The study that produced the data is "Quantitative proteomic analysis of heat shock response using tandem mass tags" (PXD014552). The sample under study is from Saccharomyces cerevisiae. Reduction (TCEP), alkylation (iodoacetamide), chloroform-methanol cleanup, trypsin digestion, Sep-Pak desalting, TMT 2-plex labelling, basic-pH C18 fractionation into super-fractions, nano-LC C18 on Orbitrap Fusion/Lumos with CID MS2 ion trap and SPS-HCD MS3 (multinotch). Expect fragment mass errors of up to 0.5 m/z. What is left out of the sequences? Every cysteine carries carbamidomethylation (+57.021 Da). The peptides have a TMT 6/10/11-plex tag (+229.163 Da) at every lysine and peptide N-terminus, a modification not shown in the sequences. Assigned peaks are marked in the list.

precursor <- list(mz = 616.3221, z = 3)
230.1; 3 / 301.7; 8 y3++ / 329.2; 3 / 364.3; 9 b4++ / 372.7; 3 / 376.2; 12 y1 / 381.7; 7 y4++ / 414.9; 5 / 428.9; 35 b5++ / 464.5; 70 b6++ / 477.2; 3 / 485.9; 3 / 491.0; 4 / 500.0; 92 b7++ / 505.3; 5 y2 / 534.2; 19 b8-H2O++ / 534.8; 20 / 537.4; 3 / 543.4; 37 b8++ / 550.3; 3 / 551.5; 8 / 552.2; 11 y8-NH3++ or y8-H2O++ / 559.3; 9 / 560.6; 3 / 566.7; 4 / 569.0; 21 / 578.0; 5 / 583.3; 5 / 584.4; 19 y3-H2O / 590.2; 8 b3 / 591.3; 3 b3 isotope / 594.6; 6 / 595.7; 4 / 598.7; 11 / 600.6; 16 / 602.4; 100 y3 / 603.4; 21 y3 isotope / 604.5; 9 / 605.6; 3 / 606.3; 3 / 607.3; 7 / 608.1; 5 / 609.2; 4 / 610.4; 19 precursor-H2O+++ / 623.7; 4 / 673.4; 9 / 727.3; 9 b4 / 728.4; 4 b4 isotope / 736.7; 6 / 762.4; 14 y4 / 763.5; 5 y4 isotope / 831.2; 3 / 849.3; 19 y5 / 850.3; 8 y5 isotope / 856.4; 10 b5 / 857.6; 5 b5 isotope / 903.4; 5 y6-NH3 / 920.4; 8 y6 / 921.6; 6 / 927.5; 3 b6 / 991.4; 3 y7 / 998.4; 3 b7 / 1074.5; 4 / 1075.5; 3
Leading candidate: NVFHEAASCPEK (99%)
Mods: only the fixed ones | Monoisotopic mass: 1845.9449 Da | Cleavages seen: 9 of 11 | Species: Saccharomyces cerevisiae | Precursor neutral mass: 1845.944 Da